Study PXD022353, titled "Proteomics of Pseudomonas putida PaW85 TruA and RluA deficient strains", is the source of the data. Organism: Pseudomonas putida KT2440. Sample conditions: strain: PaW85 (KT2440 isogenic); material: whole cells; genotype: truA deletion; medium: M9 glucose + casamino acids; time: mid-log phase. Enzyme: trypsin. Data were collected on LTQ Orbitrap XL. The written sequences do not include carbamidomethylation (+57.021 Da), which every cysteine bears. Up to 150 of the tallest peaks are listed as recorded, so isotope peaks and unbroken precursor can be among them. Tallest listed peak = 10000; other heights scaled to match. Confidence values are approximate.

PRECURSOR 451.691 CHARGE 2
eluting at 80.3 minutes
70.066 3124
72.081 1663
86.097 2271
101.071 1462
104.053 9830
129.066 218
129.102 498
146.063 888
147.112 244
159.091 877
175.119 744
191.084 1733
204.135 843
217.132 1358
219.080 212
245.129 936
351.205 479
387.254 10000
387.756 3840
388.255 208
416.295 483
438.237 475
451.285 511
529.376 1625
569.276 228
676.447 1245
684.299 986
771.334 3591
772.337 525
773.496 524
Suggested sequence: MSDMSFGK
Confidence: very high, 99%
Monoisotopic mass: 901.3674 Da | Matched intensity: 38% | Protein match: Chromosome partitioning protein ParA (PP_0693, Q88Q05) | Residues: 55-62 | Species: Pseudomonas putida | Neutral mass: 901.367 Da | Stretches of unproven order: none
Ions assigned:
104.053 imm. M
129.102 y1-18
147.112 y1
191.084 a2
204.135 y2
219.080 b2
351.205 y3
438.237 y4
569.276 y5
684.299 y6
771.334 y7
772.337 y7 isotope